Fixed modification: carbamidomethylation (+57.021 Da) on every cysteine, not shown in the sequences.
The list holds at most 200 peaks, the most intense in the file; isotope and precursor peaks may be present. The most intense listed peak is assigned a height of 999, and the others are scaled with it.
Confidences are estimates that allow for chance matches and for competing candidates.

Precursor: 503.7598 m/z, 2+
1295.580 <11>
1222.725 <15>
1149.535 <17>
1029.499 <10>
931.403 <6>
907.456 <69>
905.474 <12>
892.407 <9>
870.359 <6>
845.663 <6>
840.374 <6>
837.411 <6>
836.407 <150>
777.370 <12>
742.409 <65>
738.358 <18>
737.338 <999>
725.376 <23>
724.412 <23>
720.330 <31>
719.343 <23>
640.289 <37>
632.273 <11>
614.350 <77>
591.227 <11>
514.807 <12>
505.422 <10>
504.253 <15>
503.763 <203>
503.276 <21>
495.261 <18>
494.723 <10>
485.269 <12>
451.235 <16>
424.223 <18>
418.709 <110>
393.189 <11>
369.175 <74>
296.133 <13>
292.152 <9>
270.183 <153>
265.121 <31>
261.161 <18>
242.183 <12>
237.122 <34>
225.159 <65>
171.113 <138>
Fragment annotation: 171.113 b2; 242.183 a3; 261.161 y2; 270.183 b3; 369.175 y6^2; 418.709 y7^2; 424.223 y3; 495.261 precursor-NH3^2; 503.763 precursor^2; 640.289 y5; 719.343 y6-H2O; 720.330 y6-NH3; 737.338 y6; 836.407 y7; 837.411 y7 M+1; 907.456 y8
Candidate peptides:
* VAVPSEYNK	99%
Chemical formula: C45H71N11O15; Intensity explained: 78%; Bonds covered: 6 of 8; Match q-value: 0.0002; Measured neutral mass: 1005.505 Da

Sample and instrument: Sample: Klebsiella pneumoniae subsp. pneumoniae KP5-1. The protease used was trypsin. Spectra from TripleTOF 5600.